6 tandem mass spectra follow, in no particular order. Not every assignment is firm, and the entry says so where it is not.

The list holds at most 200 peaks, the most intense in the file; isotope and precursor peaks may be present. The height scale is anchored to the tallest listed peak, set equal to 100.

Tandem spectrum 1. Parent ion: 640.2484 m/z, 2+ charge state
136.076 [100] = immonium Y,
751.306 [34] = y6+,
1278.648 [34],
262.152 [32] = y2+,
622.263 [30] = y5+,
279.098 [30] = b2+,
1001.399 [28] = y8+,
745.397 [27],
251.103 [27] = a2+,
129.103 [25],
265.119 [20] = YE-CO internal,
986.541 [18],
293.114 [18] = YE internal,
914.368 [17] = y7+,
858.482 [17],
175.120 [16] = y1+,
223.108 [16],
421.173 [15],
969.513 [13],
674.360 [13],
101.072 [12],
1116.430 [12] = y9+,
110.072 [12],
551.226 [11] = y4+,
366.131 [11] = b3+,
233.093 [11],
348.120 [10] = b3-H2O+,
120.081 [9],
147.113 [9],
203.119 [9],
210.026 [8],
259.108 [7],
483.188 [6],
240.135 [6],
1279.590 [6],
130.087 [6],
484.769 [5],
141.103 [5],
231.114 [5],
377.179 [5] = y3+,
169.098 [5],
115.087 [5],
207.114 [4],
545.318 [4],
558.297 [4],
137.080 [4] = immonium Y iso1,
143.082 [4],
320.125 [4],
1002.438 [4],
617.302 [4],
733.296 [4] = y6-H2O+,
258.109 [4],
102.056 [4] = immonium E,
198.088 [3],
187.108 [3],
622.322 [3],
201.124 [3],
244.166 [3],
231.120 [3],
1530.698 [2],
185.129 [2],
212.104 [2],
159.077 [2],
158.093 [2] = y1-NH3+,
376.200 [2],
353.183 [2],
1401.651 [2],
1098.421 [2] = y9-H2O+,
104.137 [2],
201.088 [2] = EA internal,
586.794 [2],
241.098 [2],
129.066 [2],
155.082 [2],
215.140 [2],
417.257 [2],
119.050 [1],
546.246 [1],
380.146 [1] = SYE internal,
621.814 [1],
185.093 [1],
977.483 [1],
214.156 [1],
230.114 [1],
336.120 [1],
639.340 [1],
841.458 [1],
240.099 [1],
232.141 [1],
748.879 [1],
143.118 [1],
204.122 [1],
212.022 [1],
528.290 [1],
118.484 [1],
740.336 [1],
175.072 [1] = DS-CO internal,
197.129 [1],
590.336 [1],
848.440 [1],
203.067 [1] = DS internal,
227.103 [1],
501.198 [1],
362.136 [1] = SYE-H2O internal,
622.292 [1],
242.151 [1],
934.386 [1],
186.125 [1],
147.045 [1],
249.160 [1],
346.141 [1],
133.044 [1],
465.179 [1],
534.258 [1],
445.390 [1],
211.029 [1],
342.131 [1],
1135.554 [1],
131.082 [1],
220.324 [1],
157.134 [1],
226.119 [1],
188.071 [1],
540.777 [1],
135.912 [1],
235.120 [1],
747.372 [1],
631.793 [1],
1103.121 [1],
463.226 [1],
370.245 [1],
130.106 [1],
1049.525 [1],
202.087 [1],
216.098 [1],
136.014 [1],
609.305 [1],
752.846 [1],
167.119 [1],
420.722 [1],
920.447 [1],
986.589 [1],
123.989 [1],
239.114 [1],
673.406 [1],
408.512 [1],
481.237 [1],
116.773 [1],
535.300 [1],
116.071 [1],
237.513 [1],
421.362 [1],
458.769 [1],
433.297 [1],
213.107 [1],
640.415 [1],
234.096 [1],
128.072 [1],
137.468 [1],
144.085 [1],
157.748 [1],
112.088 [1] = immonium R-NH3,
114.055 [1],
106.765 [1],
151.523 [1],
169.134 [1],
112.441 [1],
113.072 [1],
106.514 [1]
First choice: YDSYEAC[Propionamide]DSR (prob. 90%)
Calculated monoisotopic mass: 1278.4823 Da | Explained intensity: 48% | Protein match: A-kinase anchor protein 8-like (Akap8l, Q9R0L7)

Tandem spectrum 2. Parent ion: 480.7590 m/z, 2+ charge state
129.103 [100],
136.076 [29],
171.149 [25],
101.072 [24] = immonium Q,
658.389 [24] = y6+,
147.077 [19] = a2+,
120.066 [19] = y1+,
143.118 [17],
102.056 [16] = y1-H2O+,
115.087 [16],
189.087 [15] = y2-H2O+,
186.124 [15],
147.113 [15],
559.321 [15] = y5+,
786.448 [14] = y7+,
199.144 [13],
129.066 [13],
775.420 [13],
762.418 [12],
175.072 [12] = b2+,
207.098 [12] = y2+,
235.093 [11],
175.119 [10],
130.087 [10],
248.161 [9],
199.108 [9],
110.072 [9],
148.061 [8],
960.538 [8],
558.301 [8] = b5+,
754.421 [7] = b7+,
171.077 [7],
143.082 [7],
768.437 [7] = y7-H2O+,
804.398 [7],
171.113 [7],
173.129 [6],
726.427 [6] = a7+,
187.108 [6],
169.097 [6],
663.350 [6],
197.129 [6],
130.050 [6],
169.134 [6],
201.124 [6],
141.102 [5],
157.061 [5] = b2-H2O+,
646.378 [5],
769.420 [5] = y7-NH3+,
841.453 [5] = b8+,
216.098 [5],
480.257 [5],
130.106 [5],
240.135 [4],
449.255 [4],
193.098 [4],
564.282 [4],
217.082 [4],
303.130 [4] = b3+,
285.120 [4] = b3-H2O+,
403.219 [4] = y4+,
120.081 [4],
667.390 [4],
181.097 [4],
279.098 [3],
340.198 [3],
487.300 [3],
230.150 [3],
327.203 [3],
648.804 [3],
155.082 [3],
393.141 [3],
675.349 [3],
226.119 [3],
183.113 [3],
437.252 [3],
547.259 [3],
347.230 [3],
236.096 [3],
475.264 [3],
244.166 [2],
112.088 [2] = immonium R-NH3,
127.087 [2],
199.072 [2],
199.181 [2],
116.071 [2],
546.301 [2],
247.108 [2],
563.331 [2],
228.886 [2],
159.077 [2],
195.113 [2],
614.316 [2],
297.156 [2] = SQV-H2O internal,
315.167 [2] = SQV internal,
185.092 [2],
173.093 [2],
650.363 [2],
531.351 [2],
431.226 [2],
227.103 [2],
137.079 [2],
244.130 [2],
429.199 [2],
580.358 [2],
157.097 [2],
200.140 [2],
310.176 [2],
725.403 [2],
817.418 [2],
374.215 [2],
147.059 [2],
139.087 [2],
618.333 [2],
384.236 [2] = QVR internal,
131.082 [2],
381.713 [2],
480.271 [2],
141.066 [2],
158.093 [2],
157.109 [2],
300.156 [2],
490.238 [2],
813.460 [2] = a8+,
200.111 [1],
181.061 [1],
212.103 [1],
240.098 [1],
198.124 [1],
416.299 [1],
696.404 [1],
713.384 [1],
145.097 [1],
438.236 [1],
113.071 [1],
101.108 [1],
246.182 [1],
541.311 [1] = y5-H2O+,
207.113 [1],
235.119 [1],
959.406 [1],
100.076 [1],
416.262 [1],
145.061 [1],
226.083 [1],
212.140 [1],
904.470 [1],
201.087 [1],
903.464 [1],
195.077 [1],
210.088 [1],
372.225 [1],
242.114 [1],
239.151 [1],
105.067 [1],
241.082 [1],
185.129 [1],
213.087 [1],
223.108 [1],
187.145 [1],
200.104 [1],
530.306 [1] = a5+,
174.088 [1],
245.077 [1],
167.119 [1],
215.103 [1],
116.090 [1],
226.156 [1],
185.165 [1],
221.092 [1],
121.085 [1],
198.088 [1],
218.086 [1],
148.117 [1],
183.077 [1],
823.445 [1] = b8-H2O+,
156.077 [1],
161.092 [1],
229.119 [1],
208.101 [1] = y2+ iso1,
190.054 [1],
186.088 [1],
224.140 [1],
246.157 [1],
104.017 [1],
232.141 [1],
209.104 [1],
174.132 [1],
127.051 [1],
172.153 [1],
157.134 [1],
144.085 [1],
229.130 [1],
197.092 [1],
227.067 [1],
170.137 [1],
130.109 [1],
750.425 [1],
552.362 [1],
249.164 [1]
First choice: SSQVRPVST (prob. 99%)
Calculated monoisotopic mass: 959.5036 Da | Explained intensity: 27% | Protein match: Treacle protein (Tcof1, O08784)

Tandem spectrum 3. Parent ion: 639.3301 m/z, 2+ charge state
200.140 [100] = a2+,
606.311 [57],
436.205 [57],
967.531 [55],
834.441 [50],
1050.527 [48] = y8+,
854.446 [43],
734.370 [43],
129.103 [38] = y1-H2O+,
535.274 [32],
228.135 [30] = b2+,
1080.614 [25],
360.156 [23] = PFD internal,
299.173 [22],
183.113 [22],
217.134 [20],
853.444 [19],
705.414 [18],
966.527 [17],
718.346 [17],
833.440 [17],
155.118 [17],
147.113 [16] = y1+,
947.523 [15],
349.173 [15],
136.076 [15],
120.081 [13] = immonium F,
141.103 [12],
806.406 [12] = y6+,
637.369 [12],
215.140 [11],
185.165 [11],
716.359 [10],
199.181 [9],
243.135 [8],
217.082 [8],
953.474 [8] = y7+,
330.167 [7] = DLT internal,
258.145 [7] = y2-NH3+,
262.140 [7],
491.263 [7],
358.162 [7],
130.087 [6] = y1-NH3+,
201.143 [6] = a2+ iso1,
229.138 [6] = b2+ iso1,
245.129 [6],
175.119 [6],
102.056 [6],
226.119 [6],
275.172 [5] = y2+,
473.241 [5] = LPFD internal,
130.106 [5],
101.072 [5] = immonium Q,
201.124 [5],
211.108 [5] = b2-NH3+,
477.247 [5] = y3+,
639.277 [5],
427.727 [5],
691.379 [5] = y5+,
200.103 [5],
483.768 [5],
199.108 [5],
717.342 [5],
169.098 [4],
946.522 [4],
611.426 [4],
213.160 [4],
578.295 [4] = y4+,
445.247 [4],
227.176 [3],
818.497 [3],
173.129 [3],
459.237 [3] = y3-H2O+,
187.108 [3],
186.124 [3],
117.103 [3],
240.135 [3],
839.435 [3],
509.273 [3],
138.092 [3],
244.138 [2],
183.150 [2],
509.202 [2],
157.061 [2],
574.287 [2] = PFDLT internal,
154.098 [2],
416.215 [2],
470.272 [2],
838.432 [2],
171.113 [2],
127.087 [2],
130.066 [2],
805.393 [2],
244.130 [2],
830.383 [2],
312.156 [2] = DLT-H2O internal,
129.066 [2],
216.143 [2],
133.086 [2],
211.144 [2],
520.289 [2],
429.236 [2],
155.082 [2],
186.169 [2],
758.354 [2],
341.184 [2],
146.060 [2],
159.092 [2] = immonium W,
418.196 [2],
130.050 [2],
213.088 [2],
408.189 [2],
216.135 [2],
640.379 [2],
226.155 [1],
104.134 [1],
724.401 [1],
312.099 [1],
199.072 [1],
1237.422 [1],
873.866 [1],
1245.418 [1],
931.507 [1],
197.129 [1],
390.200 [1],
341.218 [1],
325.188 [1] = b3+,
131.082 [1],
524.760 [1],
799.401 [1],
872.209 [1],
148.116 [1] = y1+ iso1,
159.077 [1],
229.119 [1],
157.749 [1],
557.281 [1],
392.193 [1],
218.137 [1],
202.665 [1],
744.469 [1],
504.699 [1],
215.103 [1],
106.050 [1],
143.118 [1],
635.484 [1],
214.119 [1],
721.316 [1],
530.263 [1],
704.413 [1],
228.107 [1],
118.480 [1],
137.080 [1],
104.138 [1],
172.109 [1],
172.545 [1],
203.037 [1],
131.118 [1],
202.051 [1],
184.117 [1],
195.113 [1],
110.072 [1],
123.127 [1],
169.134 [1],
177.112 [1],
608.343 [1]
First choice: NLPFDLTW[Oxidation]QK (prob. 75%)

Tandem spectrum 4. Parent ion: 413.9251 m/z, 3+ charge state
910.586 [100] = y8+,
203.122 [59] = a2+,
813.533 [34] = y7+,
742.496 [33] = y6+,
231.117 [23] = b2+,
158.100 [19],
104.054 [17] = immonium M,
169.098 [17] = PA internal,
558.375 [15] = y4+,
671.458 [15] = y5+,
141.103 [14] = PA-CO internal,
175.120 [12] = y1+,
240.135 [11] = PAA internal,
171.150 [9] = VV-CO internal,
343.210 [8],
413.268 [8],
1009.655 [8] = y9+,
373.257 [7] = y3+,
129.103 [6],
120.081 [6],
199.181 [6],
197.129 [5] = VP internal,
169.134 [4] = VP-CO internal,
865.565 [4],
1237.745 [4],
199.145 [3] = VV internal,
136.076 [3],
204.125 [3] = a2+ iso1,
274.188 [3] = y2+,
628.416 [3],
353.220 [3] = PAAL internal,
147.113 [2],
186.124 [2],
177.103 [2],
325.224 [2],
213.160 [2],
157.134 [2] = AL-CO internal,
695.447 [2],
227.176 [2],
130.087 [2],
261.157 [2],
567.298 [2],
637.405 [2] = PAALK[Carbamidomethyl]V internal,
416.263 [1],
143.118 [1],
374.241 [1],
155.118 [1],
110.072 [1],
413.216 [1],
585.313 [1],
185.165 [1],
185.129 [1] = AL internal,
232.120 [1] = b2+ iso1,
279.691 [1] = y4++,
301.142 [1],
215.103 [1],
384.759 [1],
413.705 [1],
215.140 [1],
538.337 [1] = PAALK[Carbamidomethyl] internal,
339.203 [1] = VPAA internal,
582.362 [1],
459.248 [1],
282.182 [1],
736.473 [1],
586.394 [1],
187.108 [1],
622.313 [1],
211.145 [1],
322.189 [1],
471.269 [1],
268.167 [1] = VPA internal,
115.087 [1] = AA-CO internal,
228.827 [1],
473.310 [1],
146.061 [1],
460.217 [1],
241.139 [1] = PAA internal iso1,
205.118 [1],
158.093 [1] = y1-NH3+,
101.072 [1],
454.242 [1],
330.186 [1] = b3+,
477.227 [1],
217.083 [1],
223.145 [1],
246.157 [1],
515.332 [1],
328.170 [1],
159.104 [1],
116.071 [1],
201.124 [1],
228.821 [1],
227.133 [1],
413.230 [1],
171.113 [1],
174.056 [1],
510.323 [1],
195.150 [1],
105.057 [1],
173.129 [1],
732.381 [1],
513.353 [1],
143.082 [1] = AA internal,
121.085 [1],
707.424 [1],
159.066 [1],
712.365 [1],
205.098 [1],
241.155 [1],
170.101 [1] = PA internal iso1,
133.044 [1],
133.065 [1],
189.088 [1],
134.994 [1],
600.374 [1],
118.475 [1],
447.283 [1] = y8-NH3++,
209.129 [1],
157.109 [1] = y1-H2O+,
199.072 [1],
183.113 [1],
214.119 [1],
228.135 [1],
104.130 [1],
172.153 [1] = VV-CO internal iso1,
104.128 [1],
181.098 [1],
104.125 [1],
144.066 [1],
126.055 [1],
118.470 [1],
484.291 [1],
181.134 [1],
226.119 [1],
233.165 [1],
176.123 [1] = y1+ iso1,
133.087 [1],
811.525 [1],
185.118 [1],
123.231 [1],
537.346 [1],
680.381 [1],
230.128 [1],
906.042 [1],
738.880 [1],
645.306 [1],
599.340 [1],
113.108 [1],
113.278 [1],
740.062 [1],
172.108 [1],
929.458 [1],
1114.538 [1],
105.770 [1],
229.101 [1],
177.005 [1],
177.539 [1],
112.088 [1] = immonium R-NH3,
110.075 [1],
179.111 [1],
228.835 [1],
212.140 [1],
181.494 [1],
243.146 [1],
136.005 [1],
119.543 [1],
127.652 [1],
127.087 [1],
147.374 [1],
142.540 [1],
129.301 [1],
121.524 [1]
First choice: MVVPAALK[Carbamidomethyl]VVR (prob. 90%)
Calculated monoisotopic mass: 1238.7533 Da | Explained intensity: 74%

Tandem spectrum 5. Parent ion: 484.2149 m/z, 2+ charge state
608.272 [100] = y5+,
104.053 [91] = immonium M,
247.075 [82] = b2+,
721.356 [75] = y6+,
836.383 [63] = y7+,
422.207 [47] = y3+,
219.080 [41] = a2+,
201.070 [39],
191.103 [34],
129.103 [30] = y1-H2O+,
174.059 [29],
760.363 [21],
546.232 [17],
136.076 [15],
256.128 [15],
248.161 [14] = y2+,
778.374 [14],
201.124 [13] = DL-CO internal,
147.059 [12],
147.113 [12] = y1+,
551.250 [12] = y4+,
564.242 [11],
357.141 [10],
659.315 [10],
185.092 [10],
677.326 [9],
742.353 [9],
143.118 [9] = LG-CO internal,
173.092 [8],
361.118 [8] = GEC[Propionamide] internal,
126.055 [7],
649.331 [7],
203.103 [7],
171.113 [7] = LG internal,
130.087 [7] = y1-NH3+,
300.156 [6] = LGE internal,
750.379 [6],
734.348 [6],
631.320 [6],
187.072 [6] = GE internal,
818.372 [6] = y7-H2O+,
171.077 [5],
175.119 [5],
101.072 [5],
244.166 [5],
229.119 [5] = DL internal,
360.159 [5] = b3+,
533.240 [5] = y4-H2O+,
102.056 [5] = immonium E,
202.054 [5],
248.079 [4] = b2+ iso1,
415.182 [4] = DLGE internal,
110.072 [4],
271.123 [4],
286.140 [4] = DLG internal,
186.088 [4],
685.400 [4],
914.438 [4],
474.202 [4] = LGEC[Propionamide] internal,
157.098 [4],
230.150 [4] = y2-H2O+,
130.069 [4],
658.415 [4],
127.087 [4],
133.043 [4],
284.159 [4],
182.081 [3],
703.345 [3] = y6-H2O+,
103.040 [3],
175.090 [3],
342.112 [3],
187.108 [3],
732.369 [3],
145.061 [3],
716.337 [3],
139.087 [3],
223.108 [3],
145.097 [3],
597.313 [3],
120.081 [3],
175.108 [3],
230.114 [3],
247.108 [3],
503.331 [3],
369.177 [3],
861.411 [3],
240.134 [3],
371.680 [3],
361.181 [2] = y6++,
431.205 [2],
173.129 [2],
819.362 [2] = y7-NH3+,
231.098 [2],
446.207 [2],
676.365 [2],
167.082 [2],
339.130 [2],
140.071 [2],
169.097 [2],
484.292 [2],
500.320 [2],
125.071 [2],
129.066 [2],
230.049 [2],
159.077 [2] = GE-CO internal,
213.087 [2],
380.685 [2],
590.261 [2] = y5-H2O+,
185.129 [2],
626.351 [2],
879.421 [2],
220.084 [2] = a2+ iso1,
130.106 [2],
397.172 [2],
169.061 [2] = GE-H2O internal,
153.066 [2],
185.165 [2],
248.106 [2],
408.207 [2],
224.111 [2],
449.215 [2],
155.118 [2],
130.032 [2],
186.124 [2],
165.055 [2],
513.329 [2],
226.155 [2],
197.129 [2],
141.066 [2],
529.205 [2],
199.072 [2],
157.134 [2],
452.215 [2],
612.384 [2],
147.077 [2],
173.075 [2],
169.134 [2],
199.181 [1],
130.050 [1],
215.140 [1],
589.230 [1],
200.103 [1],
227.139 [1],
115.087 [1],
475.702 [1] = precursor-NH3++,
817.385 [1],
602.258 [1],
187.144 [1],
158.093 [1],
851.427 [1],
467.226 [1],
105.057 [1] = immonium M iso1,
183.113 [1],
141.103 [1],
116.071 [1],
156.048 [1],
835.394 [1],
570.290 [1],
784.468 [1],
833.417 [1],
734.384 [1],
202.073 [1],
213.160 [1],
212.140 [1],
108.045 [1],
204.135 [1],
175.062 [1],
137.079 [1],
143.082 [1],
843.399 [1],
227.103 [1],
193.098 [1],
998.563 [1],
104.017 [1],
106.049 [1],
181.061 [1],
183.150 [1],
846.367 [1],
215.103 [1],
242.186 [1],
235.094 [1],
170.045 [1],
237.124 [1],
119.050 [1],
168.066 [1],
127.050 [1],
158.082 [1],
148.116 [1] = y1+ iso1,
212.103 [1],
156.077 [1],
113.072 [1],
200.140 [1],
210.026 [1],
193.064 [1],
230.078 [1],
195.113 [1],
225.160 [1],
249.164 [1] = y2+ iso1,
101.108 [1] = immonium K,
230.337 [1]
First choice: MDLGEC[Propionamide]TK (prob. 90%)
Calculated monoisotopic mass: 966.4151 Da | Explained intensity: 55% | Protein match: Putative RNA-binding protein Luc7-like 1 (Luc7l, Q9CYI4)

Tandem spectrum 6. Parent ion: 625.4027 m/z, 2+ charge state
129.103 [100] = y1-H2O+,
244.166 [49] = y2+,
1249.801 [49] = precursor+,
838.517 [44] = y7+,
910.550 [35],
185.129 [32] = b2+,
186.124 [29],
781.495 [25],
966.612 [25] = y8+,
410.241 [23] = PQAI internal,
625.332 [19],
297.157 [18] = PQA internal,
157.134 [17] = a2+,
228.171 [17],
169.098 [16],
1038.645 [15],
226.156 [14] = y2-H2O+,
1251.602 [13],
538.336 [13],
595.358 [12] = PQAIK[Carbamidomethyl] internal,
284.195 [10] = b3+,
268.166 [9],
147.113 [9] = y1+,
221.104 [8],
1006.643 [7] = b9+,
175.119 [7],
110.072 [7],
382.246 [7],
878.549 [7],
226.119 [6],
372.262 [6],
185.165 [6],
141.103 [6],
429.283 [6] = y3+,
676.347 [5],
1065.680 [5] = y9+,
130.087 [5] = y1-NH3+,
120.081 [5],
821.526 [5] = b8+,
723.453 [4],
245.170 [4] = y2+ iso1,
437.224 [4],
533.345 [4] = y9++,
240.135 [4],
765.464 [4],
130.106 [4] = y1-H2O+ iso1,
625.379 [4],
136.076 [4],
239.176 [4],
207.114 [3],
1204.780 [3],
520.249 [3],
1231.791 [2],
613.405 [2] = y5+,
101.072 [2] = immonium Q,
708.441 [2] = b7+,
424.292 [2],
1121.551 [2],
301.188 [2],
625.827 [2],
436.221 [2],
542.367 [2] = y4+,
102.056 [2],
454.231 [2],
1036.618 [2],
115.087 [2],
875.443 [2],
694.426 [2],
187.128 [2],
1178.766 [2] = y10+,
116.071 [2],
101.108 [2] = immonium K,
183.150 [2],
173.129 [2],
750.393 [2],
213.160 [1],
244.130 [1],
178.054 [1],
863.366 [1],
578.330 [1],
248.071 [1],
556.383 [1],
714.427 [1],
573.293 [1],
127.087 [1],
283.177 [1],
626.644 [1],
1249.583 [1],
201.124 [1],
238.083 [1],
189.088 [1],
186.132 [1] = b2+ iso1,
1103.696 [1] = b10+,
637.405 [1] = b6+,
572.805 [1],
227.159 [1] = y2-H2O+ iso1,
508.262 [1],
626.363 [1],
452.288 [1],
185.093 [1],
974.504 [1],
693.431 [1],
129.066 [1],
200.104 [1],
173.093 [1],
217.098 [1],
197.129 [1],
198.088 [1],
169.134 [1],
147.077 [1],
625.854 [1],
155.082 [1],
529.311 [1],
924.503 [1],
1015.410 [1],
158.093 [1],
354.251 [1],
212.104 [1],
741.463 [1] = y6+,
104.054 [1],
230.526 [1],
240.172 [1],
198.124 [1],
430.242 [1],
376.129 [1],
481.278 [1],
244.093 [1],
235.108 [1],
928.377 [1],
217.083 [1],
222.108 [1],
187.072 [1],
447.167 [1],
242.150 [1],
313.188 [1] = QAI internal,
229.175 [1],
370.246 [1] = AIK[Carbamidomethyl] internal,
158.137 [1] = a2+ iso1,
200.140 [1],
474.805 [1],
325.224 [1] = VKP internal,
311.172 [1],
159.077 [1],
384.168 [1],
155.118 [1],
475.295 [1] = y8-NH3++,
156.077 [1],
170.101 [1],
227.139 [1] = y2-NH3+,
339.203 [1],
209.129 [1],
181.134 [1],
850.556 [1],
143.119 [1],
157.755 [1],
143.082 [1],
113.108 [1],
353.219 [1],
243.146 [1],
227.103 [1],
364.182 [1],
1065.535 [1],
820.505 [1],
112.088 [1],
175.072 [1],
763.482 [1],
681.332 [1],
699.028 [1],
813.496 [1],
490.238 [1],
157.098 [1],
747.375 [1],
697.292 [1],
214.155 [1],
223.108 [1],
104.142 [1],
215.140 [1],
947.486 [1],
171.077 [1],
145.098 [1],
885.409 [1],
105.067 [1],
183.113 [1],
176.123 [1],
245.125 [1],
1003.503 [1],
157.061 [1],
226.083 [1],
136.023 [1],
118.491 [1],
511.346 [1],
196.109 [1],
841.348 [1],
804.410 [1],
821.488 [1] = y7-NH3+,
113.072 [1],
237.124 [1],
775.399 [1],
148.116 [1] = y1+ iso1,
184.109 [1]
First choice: ALVKPQAIK[Carbamidomethyl]PK (prob. 70%)

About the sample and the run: Derived from Mus musculus. For digestion, trypsin was used. The instrument was Q Exactive HF. Charge deconvolution was applied to those fragments whose charge was readable.